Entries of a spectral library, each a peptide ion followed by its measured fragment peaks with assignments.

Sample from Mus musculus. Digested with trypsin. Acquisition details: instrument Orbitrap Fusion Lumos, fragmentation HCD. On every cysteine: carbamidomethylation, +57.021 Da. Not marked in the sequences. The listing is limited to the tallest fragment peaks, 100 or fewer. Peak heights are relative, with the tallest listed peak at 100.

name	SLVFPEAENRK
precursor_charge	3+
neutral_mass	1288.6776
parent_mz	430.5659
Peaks
  120.0808/7.8 = immonium F
  129.1020/3.6 = y1-H2O+
  136.0756/3.1
  147.1129/1.7 = y1+
  149.0450/9.1
  150.0450/3.1
  151.0415/1.5
  157.1334/1.6
  167.0557/10.0
  168.0560/3.1
  169.0524/1.8
  173.1284/42.9 = a2+
  173.1456/1.3
  175.1191/6.1
  178.0531/2.1
  178.2671/3.0
  185.1644/2.0
  192.9604/1.3
  199.1078/4.1
  201.1234/10.4 = b2+
  205.9149/3.6
  205.9567/2.1
  207.1128/6.8
  208.9530/3.3
  210.0249/1.2
  210.9508/2.0
  217.1348/1.2
  217.9573/1.7
  218.9407/16.0
  219.1489/11.7
  220.9255/5.7
  221.9101/16.2
  225.0431/2.5
  226.0432/2.0
  227.1032/5.1
  229.1296/3.6
  231.9733/1.7
  232.0074/1.8
  235.9670/1.6
  236.0218/1.3
  236.9216/12.2
  236.9514/42.7
  245.1288/1.3
  247.1439/3.2
  251.9206/23.2
  253.8824/8.3
  253.9179/2.7
  262.9374/8.6
  263.9202/20.0
  263.9496/1.4
  265.9364/3.9
  266.9444/3.0
  278.9315/4.1
  283.9471/2.0
  295.8917/10.4
  296.9239/4.6
  297.9082/87.3
  298.1404/2.0
  301.1860/3.4
  310.9029/1.1
  313.1556/8.1
  319.1109/2.4
  320.9206/1.5
  325.9860/1.5
  338.9355/1.4
  341.0185/4.5
  342.0184/12.2
  343.0168/7.4
  343.9978/3.1
  344.9729/4.7
  355.9364/1.8
  356.9450/11.3
  358.1717/3.4
  359.0281/39.8
  360.0286/100.0
  361.0262/63.4
  361.0812/1.3
  373.6931/1.5 = y6++
  404.2101/1.5
  413.2163/3.9 = y7-H2O++
  414.2715/1.5
  415.0356/4.1
  417.2567/3.5 = y3+
  422.2194/42.0 = y7++
  422.2845/1.7
  489.2429/1.5
  495.7555/6.5 = y8++
  503.2568/1.3
  528.2525/3.0
  545.7938/1.3
  546.2949/2.3 = y4+
  617.3358/15.6 = y5+
  625.3060/10.9
  632.2959/2.7
  703.3363/2.9
  715.3346/3.8
  746.3806/10.8 = y6+
  748.3700/1.3
  826.4041/1.6 = y7-NH3+
  843.4321/22.7 = y7+
Confidence: near certain

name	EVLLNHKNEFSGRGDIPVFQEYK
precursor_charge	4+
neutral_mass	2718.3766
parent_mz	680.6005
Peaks
  120.0806/24.3 = immonium F
  128.3880/7.2
  129.1021/26.2 = y1-H2O+
  130.0868/8.5 = y1-NH3+
  136.0631/7.5
  136.0753/19.0 = immonium Y
  147.1125/26.7 = y1+
  178.0531/9.0
  178.2573/33.4
  183.1129/36.8
  185.7169/8.9
  201.1233/96.7 = a2+
  210.0246/9.4
  211.1087/12.0 = b2-H2O+
  229.1184/35.5 = b2+
  242.1859/12.2
  246.3802/8.2
  252.3799/8.6
  276.1339/9.6 = FQ internal
  307.1439/20.4
  310.1768/45.5 = y2+
  318.5548/9.2
  324.1927/17.4 = b3-H2O+
  330.0565/10.0
  349.1916/10.0
  402.2105/9.3
  421.2055/11.1 = y3-H2O+
  455.7393/23.4 = y7++
  457.2525/10.6
  521.7947/10.0
  560.2850/52.6
  566.1946/10.3
  567.2870/10.1 = y4+
  598.3063/12.8 = y10++
  658.7954/12.4
  659.8486/10.4
  672.3443/23.3
  676.1011/81.0 = prec-H2O++++
  676.3519/98.9 = y11++
  714.3397/59.7 = y5+
  717.6899/28.0 = y18+++
  718.7075/17.5
  734.8696/17.0
  735.3712/20.7
  744.3621/13.8
  748.3815/19.5 = y13++
  748.8865/22.8 = y13++ iso1
  750.3725/15.1
  755.7081/26.8 = y19+++
  788.0623/17.7
  791.4136/18.3 = b14++
  792.3876/11.1
  793.4032/47.5 = y20+++
  813.4199/12.2 = y6+
  821.9138/25.2 = y14++
  822.4155/31.4 = y14++ iso1
  825.4304/12.6
  825.7588/24.7
  831.0970/100.0 = y21+++
  832.4438/15.4
  839.9139/13.9 = b15-H2O++
  840.4176/25.1 = b15-NH3++
  849.4203/18.6
  886.4361/21.8 = y15++
  887.9359/13.6
  889.4796/15.2
  890.4428/13.2
  896.4556/44.6 = b16-H2O++
  897.4700/19.6
  905.4624/28.9 = b16++
  910.4657/36.6 = y7+
  943.4602/23.2 = y16++
  943.9516/48.3
  995.0272/36.7 = b18-NH3++
  1007.5082/22.9 = y17++
  1008.4961/13.1
  1019.4826/13.8
  1023.5296/14.4
  1077.5443/16.6
Confidence: near certain

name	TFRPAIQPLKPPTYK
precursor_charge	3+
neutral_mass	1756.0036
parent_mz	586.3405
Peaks
  120.0805/2.2 = immonium F
  123.9882/1.1
  129.1021/7.1 = y1-H2O+
  130.0860/1.2 = y1-NH3+
  136.0759/2.2 = immonium Y
  147.1127/2.9 = y1+
  157.1335/1.3
  165.0039/19.7
  175.1188/1.3
  176.0198/4.0
  178.0532/1.7
  178.2639/4.4
  183.1493/1.2
  185.1289/1.3
  194.0302/2.7
  206.0303/47.6
  207.0133/2.0
  210.0252/100.0
  212.0402/6.2
  223.1559/1.7
  224.0408/31.2
  244.1660/1.1
  251.1503/1.6
  274.1184/1.2
  301.1864/1.2
  310.1194/1.2
  310.1768/1.6 = y2+
  378.7031/1.5
  385.2040/1.0
  407.7318/3.1 = b7++
  472.2854/2.8 = y8++
  529.2983/2.2
  573.3150/3.3 = b5+
  579.9742/1.8
  580.6612/1.4 = prec-NH3+++
  580.9869/1.3
  581.3017/1.5
  588.2983/1.1 = y5-NH3+
  596.8239/1.8
  600.3361/2.3
  605.3271/7.8 = y5+
  612.3297/1.0
  619.3449/1.6
  620.3390/2.2
  654.3087/1.2
  658.4026/1.3 = a6+
  686.3995/7.2 = b6+
  733.4254/2.8 = y6+
  734.8839/1.1
  755.3990/1.3
  756.4026/1.6
  758.3952/1.3
  784.4564/1.9
  813.9205/2.4
  814.4550/6.5 = b7+
  816.4818/1.0
  885.4597/1.6
  920.5207/3.1
  943.5570/6.6 = y8+
  958.4659/1.7
  994.8403/1.1
  1024.5867/1.4 = b9+
  1033.5918/1.1
Confidence: near certain

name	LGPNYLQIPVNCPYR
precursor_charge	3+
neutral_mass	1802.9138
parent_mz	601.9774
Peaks
  129.1025/7.4
  130.0854/2.3
  136.0751/3.2 = immonium Y
  147.1125/4.7
  155.0694/1.5
  157.0966/1.9
  169.1335/16.2 = PV-CO internal
  171.1113/2.0 = b2+
  173.1279/3.4
  175.1194/8.8 = y1+
  178.2665/8.7
  187.1071/2.6
  197.1273/7.7 = PV internal
  199.1065/1.8
  199.1799/7.0
  212.1027/3.4 = PN internal
  214.1534/1.9 = LQ-CO internal
  227.1751/3.8
  233.1654/2.2
  234.1225/3.7
  239.0225/2.3
  241.0829/1.9
  242.1483/6.4 = LQ internal
  258.1077/1.9
  285.1553/2.8
  311.1711/3.8 = PVN internal
  328.1971/1.5
  329.6820/2.3
  337.1848/1.9
  341.2185/4.8
  354.2175/1.8
  355.1605/2.2 = y5++
  375.1650/2.7 = PNY internal
  382.2084/2.4 = b4+
  404.1929/2.5
  418.2096/3.8 = y3-NH3+
  428.6586/1.8
  432.1883/2.7 = GPNY internal
  435.2350/8.7 = y3+
  443.2199/2.0
  450.1745/2.2
  451.2675/4.1
  453.2185/27.3 = y7++
  471.2037/2.5 = PVNC internal
  472.2522/5.1
  493.2446/3.1
  494.7813/12.9
  500.2529/5.9
  515.2538/7.2
  517.2759/4.5 = a5+
  524.2576/1.8
  528.2443/7.7 = b5-NH3+
  545.2686/12.4 = b5+
  549.2477/1.8
  563.3275/3.8
  588.3164/2.1
  590.3319/6.2
  593.7971/2.3
  595.2646/8.6 = y4+
  613.3387/5.3
  630.3627/4.0 = a6+
  641.3287/5.2 = b6-NH3+
  656.3058/10.0
  658.3563/10.5 = b6+
  661.3716/5.3
  673.3310/2.0
  675.3831/5.1
  678.2867/2.2
  679.2966/3.2
  680.2914/2.2
  692.2813/2.8 = y5-NH3+
  709.3076/37.5 = y5+
  714.4171/9.9
  715.4178/11.2
  721.2577/1.9
  741.4053/3.1
  752.3582/3.4
  758.4156/3.9 = a7+
  768.4122/2.7 = b7-H2O+
  769.3853/12.4 = b7-NH3+
  773.4282/1.8
  786.4158/20.6 = b7+
  790.4298/9.7
  808.3779/15.6 = y6+
  862.4807/2.5
  871.5061/3.1 = a8+
  882.4605/5.6
  883.4510/3.2
  888.4116/5.5 = y7-NH3+
  891.4949/4.8
  899.4949/9.9 = b8+
  901.4653/2.9
  905.4292/100.0 = y7+
  919.4561/12.2
  943.5109/2.6
  976.5311/9.6
  988.5433/2.1
  1018.5221/5.3 = y8+
  1030.4910/2.8
  1047.5087/3.6
Confidence: near certain